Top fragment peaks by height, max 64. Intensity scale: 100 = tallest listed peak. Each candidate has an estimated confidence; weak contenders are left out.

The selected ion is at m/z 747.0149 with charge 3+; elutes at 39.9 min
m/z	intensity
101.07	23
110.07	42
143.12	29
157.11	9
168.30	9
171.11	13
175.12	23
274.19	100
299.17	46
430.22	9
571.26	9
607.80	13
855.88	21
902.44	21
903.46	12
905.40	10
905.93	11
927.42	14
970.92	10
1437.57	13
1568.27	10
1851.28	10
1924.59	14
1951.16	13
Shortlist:
* AVQMVHEDDNGVFHRDDVR (90%)
Mods: none; Chemical formula: C93H143N31O32S; Intensity explained: 66%; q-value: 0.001; Organism: Haloferax volcanii
Peak assignments:
101.07 → Imm-Q
110.07 → Imm-H
143.12 → a(2)
157.11 → y(1)-H2O
171.11 → b(2)
175.12 → y(1)
274.19 → y(2)
299.17 → b(3)
607.80 → y(10)^2+
855.88 → y(14)^2+

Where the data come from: Sampled organism(s): Haloferax volcanii. Nickel-chelating Sepharose affinity eluates dialyzed, trypsin digested, C18 desalted; nanoLC on 50 cm C18 column, Orbitrap Velos Pro, data-dependent CID or HCD MS/MS; Proteome Discoverer SEQUEST search. The sample was digested using trypsin. The instrument in this experiment was LTQ Orbitrap Velos; ions were fragmented by HCD.